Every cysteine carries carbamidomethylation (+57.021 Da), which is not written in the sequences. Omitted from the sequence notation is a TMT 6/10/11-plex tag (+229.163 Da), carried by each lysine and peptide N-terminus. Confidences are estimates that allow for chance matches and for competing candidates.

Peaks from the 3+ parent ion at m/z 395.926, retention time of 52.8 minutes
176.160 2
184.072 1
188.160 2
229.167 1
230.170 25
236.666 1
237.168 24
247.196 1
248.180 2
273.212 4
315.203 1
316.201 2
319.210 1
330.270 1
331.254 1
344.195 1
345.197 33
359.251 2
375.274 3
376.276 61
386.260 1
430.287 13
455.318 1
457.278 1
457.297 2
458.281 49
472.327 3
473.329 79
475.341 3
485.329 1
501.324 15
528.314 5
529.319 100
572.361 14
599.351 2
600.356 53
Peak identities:
376.276	y(1)+ +K
473.329	y(2)+ +P
237.168	y(2)++
345.197	b(1)+ +D
458.281	b(2)+ +L
529.319	b(3)+ +A
600.356	b(4)+ +A
359.251	y(1)-NH3+
455.318	y(2)-H2O+
430.287	a(2)+
501.324	a(3)+
572.361	a(4)+
230.170	tag ion
Best candidate: DLAAIPK
Assignment confidence: low, 50%
Next best: DLAALPK (low, 50%)
The sequence fits with Ile and with Leu.

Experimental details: Source species: Mus musculus. The sample: material: skeletal muscle. Proteins were proteolysed with trypsin. Instrument for these spectra: Q Exactive HF.